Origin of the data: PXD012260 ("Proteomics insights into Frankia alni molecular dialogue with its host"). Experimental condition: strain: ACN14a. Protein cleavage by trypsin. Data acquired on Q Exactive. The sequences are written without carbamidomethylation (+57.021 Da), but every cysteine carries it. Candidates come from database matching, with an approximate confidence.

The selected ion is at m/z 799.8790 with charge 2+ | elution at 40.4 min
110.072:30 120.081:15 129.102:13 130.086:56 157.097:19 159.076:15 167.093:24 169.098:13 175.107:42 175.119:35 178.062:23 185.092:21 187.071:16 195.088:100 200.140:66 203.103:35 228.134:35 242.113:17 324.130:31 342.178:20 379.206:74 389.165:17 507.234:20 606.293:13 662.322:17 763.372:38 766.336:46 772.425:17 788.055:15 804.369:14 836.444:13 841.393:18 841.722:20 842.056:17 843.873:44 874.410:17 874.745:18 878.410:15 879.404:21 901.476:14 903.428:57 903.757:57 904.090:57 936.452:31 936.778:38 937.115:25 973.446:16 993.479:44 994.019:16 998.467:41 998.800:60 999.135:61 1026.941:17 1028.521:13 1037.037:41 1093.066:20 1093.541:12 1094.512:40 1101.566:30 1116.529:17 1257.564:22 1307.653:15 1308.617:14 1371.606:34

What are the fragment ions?
175.119 y1 +R
507.234 y4 +TAC
766.336 y6 +CV
879.404 y7 +I
993.479 y8 +N
1094.512 y9 +T
1257.564 y10 +Y
1371.606 y11 +N
228.134 b2 +NI
342.178 b3 +N
606.293 b5 +YT
389.165 y3-NH3
200.140 a2

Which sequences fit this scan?
NINYTNICVTACR
How sure: 90%

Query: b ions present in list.
b2, b3 and b5.

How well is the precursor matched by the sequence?
Error +5.8 ppm vs. calculated m/z 799.8743.

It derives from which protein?
Cyclic dehypoxanthine futalosine synthase (mqnC, Q0RRX5), residues 64 to 76.

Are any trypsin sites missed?
No missed cleavages.